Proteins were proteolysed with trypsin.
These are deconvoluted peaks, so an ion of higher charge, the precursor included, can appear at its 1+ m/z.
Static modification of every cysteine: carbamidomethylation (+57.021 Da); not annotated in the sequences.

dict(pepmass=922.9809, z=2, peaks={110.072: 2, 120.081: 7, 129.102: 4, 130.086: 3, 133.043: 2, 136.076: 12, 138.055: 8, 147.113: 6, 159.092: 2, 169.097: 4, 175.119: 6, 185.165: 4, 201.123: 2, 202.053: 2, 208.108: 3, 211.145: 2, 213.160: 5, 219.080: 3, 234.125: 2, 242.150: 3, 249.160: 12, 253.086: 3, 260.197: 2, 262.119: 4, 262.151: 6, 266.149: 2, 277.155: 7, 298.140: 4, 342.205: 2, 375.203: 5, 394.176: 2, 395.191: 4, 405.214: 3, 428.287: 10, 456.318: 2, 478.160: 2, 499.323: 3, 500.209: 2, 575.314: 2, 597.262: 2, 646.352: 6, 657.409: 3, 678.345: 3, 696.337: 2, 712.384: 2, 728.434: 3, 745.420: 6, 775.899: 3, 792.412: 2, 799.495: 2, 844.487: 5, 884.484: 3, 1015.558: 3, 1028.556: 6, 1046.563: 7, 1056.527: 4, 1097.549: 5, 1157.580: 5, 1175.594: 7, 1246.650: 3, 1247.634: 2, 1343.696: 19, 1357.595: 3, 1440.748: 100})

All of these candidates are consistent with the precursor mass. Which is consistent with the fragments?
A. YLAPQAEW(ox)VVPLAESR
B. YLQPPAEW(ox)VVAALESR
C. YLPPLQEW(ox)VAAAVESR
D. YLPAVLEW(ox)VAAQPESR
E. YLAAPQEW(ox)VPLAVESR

Option B.

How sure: very likely
Interpreted peaks: 136.08 (Imm-Y), 159.09 (Imm-W), 169.10 (internal PA), 175.12 (y1), 242.15 (internal LQ), 249.16 (a2), 262.15 (y2), 266.15 (internal PPA), 277.16 (b2), 298.14 (internal PAE), 395.19 (internal PPAE), 405.21 (b3), 575.31 (y5), 597.26 (internal PPAEW(ox)), 646.35 (y6), 696.34 (internal PPAEW(ox)V), 745.42 (y7), 775.90 (y14-H2O 2+), 844.49 (y8), 1028.56 (y9-H2O), 1046.56 (y9), 1246.65 (y11), 1343.70 (y12), 1440.75 (y13)